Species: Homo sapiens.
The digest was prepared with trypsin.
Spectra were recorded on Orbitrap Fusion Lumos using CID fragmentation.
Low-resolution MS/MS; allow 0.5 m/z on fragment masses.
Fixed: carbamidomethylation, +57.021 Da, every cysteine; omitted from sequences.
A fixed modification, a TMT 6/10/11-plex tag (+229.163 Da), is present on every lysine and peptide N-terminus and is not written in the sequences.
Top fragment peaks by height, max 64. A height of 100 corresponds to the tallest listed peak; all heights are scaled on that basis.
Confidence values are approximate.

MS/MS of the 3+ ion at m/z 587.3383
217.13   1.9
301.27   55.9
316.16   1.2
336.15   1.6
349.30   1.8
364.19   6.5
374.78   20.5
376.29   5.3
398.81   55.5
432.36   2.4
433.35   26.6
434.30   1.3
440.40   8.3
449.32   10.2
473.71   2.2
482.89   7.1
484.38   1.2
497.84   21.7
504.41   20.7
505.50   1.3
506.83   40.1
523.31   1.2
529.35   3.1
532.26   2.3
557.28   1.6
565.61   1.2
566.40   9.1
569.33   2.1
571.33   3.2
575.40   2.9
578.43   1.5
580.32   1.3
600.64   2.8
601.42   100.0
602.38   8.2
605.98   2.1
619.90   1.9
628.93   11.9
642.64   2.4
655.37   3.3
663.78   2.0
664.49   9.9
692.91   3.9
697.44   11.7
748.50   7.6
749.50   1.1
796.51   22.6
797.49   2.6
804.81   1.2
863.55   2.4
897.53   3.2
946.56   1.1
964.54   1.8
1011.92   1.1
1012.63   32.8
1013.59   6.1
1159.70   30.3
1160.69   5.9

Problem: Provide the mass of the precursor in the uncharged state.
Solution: 1758.993 Da, from (m/z − 1.00728) × 3.

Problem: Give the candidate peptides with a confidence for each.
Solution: LADPAVTDFPAGK, 99%

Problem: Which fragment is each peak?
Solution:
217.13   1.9 [n/a]
301.27   55.9 [y4++]
316.16   1.2 [n/a]
336.15   1.6 [n/a]
349.30   1.8 [n/a]
364.19   6.5 [n/a]
374.78   20.5 [y5++]
376.29   5.3 [y1]
398.81   55.5 [b6++]
432.36   2.4 [y6++]
433.35   26.6 [y2]
434.30   1.3 [y2 isotope]
440.40   8.3 [b7-H2O++]
449.32   10.2 [b7++]
473.71   2.2 [n/a]
482.89   7.1 [y7++]
484.38   1.2 [n/a]
497.84   21.7 [b8-H2O++]
504.41   20.7 [y3]
505.50   1.3 [y3 isotope]
506.83   40.1 [b8++]
523.31   1.2 [n/a]
529.35   3.1 [b3]
532.26   2.3 [y8++]
557.28   1.6 [n/a]
565.61   1.2 [n/a]
566.40   9.1 [n/a]
569.33   2.1 [n/a]
571.33   3.2 [b9-H2O++]
575.40   2.9 [n/a]
578.43   1.5 [n/a]
580.32   1.3 [n/a]
600.64   2.8 [n/a]
601.42   100.0 [y4]
602.38   8.2 [y4 isotope]
605.98   2.1 [n/a]
619.90   1.9 [n/a]
628.93   11.9 [b10++]
642.64   2.4 [n/a]
655.37   3.3 [b11-H2O++]
663.78   2.0 [n/a]
664.49   9.9 [b11++]
692.91   3.9 [b12++]
697.44   11.7 [b5]
748.50   7.6 [y5]
749.50   1.1 [y5 isotope]
796.51   22.6 [b6]
797.49   2.6 [b6 isotope]
804.81   1.2 [n/a]
863.55   2.4 [y6]
897.53   3.2 [b7]
946.56   1.1 [n/a]
964.54   1.8 [y7]
1011.92   1.1 [n/a]
1012.63   32.8 [b8]
1013.59   6.1 [b8 isotope]
1159.70   30.3 [b9]
1160.69   5.9 [b9 isotope]

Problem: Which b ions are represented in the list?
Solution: b3, b5, b6, b7, b8, b9, b10, b11 and b12.

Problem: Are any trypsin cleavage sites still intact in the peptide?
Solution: None were missed.